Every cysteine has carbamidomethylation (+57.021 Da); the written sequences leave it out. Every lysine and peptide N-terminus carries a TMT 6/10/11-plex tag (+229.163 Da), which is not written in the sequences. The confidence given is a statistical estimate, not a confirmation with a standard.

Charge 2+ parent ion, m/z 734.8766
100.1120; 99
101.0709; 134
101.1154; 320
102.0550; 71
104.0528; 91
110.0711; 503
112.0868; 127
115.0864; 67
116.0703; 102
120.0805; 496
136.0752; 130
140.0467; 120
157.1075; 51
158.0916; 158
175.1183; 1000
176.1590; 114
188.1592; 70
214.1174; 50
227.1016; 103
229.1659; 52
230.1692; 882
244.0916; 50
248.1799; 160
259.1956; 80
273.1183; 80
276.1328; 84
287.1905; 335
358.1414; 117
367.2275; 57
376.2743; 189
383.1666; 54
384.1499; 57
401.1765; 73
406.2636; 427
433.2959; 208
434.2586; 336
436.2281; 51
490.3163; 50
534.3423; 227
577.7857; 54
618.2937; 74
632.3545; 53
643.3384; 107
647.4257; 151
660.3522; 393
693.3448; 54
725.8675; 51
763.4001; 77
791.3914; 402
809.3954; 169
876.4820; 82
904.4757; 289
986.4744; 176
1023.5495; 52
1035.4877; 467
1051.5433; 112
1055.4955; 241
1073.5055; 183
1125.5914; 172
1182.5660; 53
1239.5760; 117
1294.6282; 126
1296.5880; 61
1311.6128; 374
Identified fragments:
101.07: imm(Q)
102.06: imm(E)
104.05: imm(M)
112.09: imm(R-NH3)
120.08: imm(F)
157.11: y1-H2O
158.09: y1-NH3
175.12: y1
227.10: int. PE
230.17: intact tag
244.09: int. QD
259.20: a1
273.12: y2-NH3
276.13: int. FQ
287.19: b1
358.14: int. PEM
401.18: y3-NH3
406.26: a2
434.26: b2
618.29: int. PEMLF
632.35: a4
660.35: b4
725.87: p-H2O++
763.40: a5
791.39: b5
809.40: y6
876.48: a6
904.48: b6
1023.55: a7
1035.49: y8
1051.54: b7
1182.57: y9
1294.63: b9
Peptide candidates:
1. GFPEMLFQDR - 0.99
Mods: only the fixed ones
Molecular formula: C64[13C]4H102N15[15N]O18S
Monoisotopic mass: 1467.7383 Da
Mass error: +0.2 ppm
Matched intensity: 62%
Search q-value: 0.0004
Stretches of unproven order: P3-E4, Q8-D9

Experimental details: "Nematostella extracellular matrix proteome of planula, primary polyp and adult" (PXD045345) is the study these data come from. This one is from Nematostella vectensis. The sample: material: decellularized mesoglea (extracellular matrix). Proteins were proteolysed with trypsin. For these measurements the instrument was Q Exactive.